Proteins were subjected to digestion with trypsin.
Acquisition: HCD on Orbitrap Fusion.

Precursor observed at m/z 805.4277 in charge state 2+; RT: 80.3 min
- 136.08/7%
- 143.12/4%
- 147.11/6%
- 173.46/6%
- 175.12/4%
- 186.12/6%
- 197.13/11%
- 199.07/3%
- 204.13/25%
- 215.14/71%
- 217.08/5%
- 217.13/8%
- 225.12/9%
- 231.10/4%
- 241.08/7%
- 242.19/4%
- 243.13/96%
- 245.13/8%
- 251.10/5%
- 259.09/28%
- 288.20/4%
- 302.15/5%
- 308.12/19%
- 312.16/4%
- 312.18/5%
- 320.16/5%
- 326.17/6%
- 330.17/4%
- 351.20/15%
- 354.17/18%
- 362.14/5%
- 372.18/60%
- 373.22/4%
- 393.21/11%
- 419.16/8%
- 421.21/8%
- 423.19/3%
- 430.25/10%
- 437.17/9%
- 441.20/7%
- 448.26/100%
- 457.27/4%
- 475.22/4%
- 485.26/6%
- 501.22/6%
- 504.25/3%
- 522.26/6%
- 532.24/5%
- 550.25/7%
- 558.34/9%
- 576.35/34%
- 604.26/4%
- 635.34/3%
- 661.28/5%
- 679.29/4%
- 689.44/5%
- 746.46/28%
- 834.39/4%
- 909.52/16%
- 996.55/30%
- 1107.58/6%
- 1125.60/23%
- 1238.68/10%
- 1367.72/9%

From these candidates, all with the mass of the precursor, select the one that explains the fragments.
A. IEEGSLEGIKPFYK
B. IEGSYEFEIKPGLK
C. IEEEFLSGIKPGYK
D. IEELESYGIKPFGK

The peptide is IEELESYGIKPFGK (D). Matched b and y ions stand at 5 for A, 5 for B, 6 for C and 15 for D.

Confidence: very high
What each peak is: 136.08 immonium Y, 147.11 y1, 186.12 y2-18, 199.07 int. ES-18, 204.13 y2, 215.14 a2, 217.08 int. ES, 217.13 int. PF-28, 225.12 b2-18, 231.10 int. EE-28, 241.08 int. EE-18, 242.19 int. IK, 243.13 b2, 245.13 int. PF, 251.10 int. SY, 259.09 int. EE, 302.15 int. PFG, 308.12 int. SYG, 312.16 int. LES-18, 330.17 int. LES, 351.20 y3, 354.17 b3-18, 372.18 b3, 373.22 int. KPF, 421.21 int. SYGI, 430.25 y4-18, 437.17 int. ESYG, 448.26 y4, 457.27 a4, 485.26 b4, 501.22 int. EELE, 576.35 y5, 689.44 y6, 746.46 y7, 909.52 y8, 996.55 y9, 1107.58 y10-18, 1125.60 y10, 1238.68 y11, 1367.72 y12